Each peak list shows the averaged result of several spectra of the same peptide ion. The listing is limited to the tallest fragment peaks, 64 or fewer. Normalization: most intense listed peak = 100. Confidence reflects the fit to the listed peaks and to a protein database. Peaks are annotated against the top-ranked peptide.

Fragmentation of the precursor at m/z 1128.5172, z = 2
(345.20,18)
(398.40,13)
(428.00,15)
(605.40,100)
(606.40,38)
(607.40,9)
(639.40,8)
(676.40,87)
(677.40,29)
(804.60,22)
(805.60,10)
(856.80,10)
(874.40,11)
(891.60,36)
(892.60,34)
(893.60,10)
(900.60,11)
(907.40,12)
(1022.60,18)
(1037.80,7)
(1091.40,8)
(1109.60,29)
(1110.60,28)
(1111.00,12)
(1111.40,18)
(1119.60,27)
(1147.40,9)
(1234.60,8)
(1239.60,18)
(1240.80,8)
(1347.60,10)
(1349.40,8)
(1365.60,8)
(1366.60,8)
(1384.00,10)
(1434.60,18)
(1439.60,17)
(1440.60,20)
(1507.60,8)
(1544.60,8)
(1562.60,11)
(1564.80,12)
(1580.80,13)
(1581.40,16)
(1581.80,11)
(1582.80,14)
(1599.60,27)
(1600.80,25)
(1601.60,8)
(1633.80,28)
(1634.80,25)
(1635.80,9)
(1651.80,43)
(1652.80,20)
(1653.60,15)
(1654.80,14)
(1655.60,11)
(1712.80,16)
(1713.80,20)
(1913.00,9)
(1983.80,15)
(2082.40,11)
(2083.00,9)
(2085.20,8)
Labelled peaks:
345.20	y3
605.40	y5
606.40	y5 isotope
639.40	b6-H2O
676.40	y6
677.40	y6 isotope
804.60	y7
805.60	y7 isotope
874.40	b8
891.60	y8
1022.60	y9
1091.40	y10-H2O
1109.60	y10
1119.60	prec-H2O++
1147.40	b11
1234.60	b12
1347.60	b13-H2O
1365.60	b13
1366.60	b13 isotope
1434.60	b14-H2O
1439.60	y14
1562.60	b15-H2O
1580.80	b15
1582.80	y15-NH3
1599.60	y15
1633.80	b16-H2O
1651.80	b16
1652.80	b16 isotope
1712.80	y16
1713.80	y16 isotope
Proposed sequence: ESEVVLC[Carbamidomethyl]GGSESMSQAPYAVR (secure, 99%)
Modified residues: carbamidomethylation on C7 | Molecular formula: C93H150N26O35S2 | Monoisotopic mass: 2255.0198 Da | Share of listed intensity explained: 61% | Bond coverage: 11 of 20

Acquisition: Species sampled: Danio rerio. Precursor fragmentation: CID. The fragment scans are low resolution (about ±0.5 m/z).